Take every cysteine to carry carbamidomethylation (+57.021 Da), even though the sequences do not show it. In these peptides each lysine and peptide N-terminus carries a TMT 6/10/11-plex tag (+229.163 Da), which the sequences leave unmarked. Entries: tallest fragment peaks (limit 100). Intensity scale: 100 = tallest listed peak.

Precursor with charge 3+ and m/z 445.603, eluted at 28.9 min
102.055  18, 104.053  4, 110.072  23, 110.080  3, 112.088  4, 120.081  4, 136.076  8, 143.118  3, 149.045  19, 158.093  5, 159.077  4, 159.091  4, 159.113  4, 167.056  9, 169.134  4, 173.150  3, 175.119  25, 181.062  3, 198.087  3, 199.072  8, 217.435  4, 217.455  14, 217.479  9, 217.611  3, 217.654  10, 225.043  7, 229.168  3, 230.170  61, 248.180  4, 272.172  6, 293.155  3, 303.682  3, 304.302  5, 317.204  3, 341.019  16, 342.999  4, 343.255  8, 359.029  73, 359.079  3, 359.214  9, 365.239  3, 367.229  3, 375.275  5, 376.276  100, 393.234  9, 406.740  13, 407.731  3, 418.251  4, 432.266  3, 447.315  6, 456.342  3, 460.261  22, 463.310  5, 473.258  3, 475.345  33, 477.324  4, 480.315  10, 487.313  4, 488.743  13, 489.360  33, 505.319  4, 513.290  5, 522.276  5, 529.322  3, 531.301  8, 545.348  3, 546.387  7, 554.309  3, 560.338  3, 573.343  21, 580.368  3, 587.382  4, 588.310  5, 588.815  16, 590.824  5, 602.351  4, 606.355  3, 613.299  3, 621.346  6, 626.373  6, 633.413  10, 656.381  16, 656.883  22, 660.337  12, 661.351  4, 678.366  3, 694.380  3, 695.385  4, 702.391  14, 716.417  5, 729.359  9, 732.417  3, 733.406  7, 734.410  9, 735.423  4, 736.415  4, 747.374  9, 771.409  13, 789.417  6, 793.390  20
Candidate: ETLESAVK
Match probability: 99%
Other contenders: none in contention
Mods: only the fixed ones
Molecular formula: C53[13C]8H105N11[15N]2O19
Matched intensity: 33%
Cleavages seen: 7 of 7
Neutral mass: 1333.787 Da
Order not shown by the fragments: none
Annotated peaks:
- imm E, 102.055
- whole tag, 230.170
- y4++, 317.204
- b1, 359.214
- y1, 376.276
- a2, 432.266
- b2, 460.261
- y2, 475.345
- a3, 545.348
- y3, 546.387
- b3, 573.343
- y4, 633.413
- b4, 702.391
- b5-H2O, 771.409
- b5, 789.417

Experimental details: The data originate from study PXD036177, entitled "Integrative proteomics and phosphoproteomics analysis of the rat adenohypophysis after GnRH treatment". Sample source (organism): Rattus norvegicus. Experimental condition: material: adenohypophysis; multiplexed conditions: negative control and GnRH (gonadorelin) treated. Peptides were generated by digestion with trypsin. Which instrument and fragmentation? Q Exactive HF and HCD.